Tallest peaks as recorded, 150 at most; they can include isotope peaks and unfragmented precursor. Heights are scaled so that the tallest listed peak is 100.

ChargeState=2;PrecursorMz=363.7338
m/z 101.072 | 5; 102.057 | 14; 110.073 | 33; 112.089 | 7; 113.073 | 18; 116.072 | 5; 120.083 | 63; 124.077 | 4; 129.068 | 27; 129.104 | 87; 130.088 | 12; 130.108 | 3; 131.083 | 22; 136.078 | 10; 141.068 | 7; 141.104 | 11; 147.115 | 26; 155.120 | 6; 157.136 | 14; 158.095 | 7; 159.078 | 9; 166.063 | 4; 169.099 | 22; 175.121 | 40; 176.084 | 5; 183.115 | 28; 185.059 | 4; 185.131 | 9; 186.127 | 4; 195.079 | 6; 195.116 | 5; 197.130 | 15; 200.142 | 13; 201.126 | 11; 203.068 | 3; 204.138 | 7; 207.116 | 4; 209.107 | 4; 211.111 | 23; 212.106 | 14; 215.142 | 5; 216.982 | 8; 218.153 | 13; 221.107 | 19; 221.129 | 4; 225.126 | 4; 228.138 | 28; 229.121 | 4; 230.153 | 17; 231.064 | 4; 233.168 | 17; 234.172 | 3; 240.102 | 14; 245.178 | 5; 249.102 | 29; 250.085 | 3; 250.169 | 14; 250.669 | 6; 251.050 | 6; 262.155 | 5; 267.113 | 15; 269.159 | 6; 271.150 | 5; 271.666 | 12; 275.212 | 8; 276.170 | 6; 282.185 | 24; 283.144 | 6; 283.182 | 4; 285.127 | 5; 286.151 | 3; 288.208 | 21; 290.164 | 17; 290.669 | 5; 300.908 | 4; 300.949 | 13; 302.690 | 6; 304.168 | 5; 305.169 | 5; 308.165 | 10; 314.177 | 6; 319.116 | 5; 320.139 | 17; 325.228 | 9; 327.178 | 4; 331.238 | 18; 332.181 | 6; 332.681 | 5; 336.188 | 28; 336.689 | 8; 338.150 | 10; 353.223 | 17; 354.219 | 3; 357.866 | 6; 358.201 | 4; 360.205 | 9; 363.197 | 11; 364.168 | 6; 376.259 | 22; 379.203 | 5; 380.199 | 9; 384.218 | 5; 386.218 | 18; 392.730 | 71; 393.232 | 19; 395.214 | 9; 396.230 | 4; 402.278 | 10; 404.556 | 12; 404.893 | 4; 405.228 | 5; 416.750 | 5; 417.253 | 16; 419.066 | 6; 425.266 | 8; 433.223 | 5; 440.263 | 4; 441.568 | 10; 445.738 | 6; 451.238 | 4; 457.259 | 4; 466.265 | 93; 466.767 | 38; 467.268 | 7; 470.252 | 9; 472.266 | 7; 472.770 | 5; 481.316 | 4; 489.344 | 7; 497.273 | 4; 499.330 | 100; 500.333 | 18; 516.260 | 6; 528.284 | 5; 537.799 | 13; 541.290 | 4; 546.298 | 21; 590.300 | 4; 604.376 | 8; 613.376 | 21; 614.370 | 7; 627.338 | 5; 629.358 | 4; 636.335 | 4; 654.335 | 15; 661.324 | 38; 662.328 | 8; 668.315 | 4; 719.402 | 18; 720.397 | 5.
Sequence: INPALAK
P(correct): 0.99
Mods: none; Formula: C33H59N9O9; Explained intensity: 22%; Protein match: Thymidylate kinase (tmk, A0AAW8R622); Location: 83-89; Species: Carnobacterium divergens; Observed mass: 725.453 Da
Matched peaks: y1-H2O (129.10); y1-NH3 (130.09); y1-H2O 13C (130.11); y1 (147.12); a2 (200.14); y2-NH3 (201.13); b2-NH3 (211.11); y2 (218.15); b2 (228.14); y5²⁺ (250.17); y5²⁺ 13C (250.67); b3-NH3 (308.17); y3 (331.24); b4-NH3 (379.20); b4 (396.23); y4 (402.28); y5 (499.33); y5 13C (500.33); y6 (613.38)

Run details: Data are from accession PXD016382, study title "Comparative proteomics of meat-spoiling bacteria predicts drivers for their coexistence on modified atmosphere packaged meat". Digested with trypsin. Mass spectrometer Q Exactive HF-X, fragmentation HCD.